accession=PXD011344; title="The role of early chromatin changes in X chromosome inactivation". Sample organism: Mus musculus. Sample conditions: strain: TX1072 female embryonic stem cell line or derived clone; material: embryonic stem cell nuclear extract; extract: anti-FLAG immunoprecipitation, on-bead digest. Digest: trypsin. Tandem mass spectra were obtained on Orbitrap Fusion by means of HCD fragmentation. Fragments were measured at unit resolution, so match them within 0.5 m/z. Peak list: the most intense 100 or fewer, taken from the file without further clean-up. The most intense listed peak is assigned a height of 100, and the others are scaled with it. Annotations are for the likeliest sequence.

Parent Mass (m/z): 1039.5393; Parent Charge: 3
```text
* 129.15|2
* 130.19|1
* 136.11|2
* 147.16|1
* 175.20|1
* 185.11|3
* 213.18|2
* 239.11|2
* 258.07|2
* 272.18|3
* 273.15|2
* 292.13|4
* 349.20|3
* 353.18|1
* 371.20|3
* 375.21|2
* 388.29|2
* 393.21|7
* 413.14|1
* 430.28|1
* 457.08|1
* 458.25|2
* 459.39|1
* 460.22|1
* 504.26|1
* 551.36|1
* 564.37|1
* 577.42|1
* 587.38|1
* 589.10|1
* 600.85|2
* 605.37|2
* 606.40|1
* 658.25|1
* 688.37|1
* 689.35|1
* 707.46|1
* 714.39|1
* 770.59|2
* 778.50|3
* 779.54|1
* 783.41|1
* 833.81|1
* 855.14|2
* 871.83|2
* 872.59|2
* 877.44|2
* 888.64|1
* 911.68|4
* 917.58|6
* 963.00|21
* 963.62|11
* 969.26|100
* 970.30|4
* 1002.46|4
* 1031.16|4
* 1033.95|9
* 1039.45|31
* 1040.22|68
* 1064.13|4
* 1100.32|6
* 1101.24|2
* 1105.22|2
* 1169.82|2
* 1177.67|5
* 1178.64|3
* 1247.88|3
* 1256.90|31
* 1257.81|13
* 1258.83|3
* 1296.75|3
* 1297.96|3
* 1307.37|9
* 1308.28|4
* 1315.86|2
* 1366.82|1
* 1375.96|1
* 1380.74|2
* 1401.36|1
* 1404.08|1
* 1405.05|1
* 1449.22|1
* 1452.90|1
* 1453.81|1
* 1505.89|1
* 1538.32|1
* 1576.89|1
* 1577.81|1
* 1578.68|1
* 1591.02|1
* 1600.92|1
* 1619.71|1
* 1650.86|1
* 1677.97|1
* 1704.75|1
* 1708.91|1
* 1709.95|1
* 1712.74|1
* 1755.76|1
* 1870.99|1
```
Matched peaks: [(778.50, "y6"), (1100.32, "y19++"), (1256.90, "y22++ +PSE"), (1307.37, "y23++ +T"), (917.58, "y24+++ +H"), (213.18, "b2 +LV"), (605.37, "b6"), (969.26, "b18++"), (129.15, "y1-H2O"), (371.20, "y3-NH3"), (1247.88, "y22-H2O++"), (963.00, "y26-H2O+++"), (963.62, "y26-NH3+++"), (292.13, "b3-H2O"), (349.20, "b4-H2O"), (185.11, "a2"), (1033.95, "parent-H2O+++"), (779.54, "y6 iso1")]
Interpretation: LVPGHTPSEPQLRPEGQLSEADLNYLQK
Confidence: highly likely
Alternatives: n/a
Calculated monoisotopic mass: 3115.5938 Da
Mass error: +0.7 ppm
Intensity explained: 48%
Backbone bonds with an ion: 7 of 27
Protein: Hyaluronidase-2 (Hyal2, O35632)
Location: 396-423
Taxon: Mus musculus
Stretches of unproven order: L1-V2, P3-G4, P7-E9, P10-L18, S19-D22, L23-K28